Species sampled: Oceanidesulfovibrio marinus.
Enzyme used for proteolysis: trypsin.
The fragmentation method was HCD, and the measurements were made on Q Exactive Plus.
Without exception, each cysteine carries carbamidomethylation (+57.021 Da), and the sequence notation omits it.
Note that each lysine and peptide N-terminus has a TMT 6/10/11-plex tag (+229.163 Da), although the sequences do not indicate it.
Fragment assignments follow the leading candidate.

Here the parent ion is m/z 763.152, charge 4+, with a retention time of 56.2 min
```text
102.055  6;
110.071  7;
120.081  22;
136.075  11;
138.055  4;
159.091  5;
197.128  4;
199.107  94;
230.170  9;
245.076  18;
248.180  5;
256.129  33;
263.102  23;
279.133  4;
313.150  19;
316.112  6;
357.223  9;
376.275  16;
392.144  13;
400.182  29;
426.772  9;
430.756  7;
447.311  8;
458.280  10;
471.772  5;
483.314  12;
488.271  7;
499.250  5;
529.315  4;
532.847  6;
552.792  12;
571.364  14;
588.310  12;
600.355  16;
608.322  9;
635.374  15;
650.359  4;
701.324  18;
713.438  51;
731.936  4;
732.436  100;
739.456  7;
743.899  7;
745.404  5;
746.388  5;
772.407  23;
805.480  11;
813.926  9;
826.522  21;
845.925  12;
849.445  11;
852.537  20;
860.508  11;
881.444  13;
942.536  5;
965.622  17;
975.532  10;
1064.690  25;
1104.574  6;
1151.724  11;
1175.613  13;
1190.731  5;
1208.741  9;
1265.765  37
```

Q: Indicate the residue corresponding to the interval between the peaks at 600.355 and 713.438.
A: Between the peaks lies a gap of 113.083, matching leucine or isoleucine (L/I), for which the residue mass is 113.084.

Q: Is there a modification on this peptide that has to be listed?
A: Yes - oxidation on M12.

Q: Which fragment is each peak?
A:
mz,ion
376.275,y(1) +K
447.311,y(2) +A
635.374,y(4) +GM
805.480,y(6) +GI
942.536,y(7) +H
471.772,y(7)^2+
608.322,y(10)^2+ +SGE
743.899,y(13)^2+ +GTL
772.407,y(14)^2+ +G
845.925,y(15)^2+ +M(ox)
881.444,y(16)^2+ +A
529.315,b(3) +AID
600.355,b(4) +A
713.438,b(5) +I
860.508,b(6) +F
975.532,b(7) +D
1104.574,b(8) +E
1175.613,b(9) +A
813.926,y(15)-CH4SO^2+
849.445,y(16)-CH4SO^2+
316.112,int(DEA)
392.144,int(FDE)
102.055,imm(E)
110.071,imm(H)
120.081,imm(F)
230.170,cleaved tag

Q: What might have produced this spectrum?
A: AIDAIFDEALAM(ox)GGTLSGEHGIGMAK
Posterior probability: 99%

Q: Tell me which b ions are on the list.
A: b3, b4, b5, b6, b7, b8 and b9.

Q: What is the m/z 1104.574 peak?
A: m/z 1104.574 is b(8): the first 8 residues (AIDAIFDE), charge 1+.